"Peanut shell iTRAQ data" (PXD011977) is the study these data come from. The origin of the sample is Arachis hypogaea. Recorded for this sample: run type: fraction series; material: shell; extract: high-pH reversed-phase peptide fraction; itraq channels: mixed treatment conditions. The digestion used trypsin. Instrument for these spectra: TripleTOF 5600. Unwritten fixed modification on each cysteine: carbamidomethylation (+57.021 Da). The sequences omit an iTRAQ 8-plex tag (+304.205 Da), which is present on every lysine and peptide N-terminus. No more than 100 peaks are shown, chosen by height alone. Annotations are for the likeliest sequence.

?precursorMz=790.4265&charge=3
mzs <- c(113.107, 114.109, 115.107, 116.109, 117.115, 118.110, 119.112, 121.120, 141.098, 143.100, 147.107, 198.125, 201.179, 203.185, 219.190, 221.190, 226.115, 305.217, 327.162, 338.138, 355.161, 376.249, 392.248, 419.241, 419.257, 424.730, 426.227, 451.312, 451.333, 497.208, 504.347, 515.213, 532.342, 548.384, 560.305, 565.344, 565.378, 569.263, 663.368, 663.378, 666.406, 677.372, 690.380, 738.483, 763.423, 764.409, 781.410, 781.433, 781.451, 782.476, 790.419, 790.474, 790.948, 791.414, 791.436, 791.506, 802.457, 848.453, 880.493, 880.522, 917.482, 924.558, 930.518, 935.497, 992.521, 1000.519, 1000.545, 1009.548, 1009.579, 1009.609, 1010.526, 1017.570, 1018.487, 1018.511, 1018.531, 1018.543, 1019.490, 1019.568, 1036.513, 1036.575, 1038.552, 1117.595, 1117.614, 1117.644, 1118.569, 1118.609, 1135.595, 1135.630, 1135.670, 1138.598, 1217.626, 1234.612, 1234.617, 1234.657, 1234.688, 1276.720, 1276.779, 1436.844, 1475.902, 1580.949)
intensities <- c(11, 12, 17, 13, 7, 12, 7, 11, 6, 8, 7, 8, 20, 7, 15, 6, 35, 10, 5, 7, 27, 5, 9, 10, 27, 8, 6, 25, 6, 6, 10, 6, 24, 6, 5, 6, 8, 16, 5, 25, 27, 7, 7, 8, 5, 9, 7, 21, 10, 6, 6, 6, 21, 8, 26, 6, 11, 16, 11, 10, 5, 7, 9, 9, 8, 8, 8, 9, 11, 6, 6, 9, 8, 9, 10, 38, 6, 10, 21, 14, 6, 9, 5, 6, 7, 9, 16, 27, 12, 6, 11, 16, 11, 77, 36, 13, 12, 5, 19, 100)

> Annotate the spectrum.
m/z 451.312: y(1)
m/z 666.406: y(3)
m/z 781.433: y(4)
m/z 880.493: y(5)
m/z 1009.548: y(6)
m/z 1234.657: y(8)
m/z 419.257: b(1)
m/z 532.342: b(2)
m/z 663.378: b(3)
m/z 848.453: b(5)
m/z 935.497: b(6)
m/z 1135.595: b(8)
m/z 763.423: y(4)-H2O
m/z 764.409: y(4)-NH3
m/z 992.521: y(6)-NH3
m/z 560.305: y(7)-H2O^2+
m/z 1217.626: y(8)-NH3
m/z 781.410: y(12)-NH3^2+
m/z 917.482: b(6)-H2O
m/z 1018.531: b(7)-H2O
m/z 1117.595: b(8)-H2O
m/z 1118.569: b(8)-NH3
m/z 504.347: a(2)
m/z 790.419: precursor^3+
m/z 355.161: int PQE
m/z 113.107: reporter ion
m/z 114.109: reporter ion
m/z 115.107: reporter ion
m/z 116.109: reporter ion
m/z 117.115: reporter ion
m/z 118.110: reporter ion
m/z 119.112: reporter ion
m/z 121.120: reporter ion

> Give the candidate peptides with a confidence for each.
NLMQGSTVPQEVDTNK [99%]

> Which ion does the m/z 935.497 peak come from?
It is b(6) at m/z 935.497: the first 6 residues (NLMQGS), charge 1+.